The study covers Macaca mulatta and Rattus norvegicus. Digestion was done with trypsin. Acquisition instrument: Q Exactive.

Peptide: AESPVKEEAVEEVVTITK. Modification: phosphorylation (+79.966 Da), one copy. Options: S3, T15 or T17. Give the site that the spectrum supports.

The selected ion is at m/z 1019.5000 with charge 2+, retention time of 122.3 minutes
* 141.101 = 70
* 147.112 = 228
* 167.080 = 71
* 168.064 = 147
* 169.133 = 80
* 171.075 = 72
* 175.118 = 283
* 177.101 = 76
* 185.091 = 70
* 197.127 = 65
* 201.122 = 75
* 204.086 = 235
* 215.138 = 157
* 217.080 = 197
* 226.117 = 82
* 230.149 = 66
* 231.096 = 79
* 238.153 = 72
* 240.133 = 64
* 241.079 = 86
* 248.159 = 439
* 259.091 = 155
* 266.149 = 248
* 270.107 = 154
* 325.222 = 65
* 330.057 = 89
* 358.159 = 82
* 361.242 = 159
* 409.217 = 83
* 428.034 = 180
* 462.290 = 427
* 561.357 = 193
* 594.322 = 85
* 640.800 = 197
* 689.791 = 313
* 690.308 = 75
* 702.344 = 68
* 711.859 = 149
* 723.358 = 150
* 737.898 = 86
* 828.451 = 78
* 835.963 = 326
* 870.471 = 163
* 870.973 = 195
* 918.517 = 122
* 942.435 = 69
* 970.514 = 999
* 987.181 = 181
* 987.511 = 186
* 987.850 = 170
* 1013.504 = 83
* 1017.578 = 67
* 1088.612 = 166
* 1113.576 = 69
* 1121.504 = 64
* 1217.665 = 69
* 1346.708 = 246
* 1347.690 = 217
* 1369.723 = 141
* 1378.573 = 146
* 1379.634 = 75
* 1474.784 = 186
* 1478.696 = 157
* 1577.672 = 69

The site is S3: AES(ph)PVKEEAVEEVVTITK. y(4) at 462.290, b(12)++ at 689.791 and y(15)++ at 835.963: consistent with S3, not with T15. When tested against y(2) at 248.159, y(4) at 462.290 and y(15)++ at 835.963, the placement at S3 holds and the placement at T17 does not.

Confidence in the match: very high
Fragment annotation: 970.514: prec-H3PO4++, 248.159: y(2), 462.290: y(4), 835.963: y(15)++, 689.791: b(12)++, 1346.708: y(12), 147.112: y(1), 640.800: b(12)-H3PO4++, 870.973: y(16)-H3PO4++ isotope, 561.357: y(5), 1474.784: y(13), 1088.612: y(10), 870.471: y(16)-H3PO4++, 361.242: y(3), 215.138: internal-TI, 259.091: internal-EE, 270.107: b(3)-H3PO4, 723.358: b(7)-H3PO4, 1378.573: b(12), 918.517: y(8), 737.898: y(13)++, 241.079: internal-EE-H2O, 594.322: b(6)-H3PO4, 358.159: internal-VEE, 169.133: internal-PV-CO, 231.096: internal-EE-CO, 201.122: internal-VT, 1217.665: y(11), 1017.578: y(9), 230.149: y(2)-H2O, 197.127: internal-PV, 325.222: internal-PVK